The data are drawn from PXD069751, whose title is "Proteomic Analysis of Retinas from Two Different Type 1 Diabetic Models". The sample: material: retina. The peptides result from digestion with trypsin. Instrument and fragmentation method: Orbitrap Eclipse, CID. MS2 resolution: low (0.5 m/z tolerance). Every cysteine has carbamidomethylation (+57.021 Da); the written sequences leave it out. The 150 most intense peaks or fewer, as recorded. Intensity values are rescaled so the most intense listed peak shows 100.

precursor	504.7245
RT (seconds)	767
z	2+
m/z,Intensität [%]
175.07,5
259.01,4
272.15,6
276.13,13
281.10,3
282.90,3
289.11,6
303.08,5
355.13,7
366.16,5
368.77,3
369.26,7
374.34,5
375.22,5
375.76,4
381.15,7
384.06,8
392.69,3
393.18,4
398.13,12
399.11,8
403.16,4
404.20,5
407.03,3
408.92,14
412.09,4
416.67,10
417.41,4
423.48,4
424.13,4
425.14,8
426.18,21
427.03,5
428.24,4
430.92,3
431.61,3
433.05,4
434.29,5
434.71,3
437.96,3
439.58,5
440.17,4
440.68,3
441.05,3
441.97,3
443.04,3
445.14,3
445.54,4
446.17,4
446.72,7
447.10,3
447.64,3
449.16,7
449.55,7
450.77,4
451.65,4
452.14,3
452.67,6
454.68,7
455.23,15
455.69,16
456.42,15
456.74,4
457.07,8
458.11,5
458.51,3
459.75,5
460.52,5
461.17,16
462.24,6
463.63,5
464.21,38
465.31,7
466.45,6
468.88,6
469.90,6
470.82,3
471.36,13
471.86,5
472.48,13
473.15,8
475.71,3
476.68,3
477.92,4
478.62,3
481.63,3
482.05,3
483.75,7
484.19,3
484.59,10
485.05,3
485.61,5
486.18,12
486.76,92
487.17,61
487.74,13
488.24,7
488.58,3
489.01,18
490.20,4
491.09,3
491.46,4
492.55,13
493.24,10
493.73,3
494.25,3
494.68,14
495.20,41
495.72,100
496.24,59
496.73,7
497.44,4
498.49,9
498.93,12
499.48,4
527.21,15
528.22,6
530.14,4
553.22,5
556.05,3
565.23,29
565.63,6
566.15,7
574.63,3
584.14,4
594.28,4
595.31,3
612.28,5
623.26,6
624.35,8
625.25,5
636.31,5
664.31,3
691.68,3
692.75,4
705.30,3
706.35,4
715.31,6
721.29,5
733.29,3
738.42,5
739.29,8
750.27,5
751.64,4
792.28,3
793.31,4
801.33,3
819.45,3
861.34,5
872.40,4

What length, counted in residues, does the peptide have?
It contains 9 residues.

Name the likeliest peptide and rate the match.
EENATGMTR 0.99

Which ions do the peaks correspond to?
175.07  y1
276.13  y2
355.13  b3-H2O
426.18  b4-H2O
464.21  y4
465.31  y4 isotope
495.72  parent-H2O^2
527.21  b5-H2O
565.23  y5
636.31  y6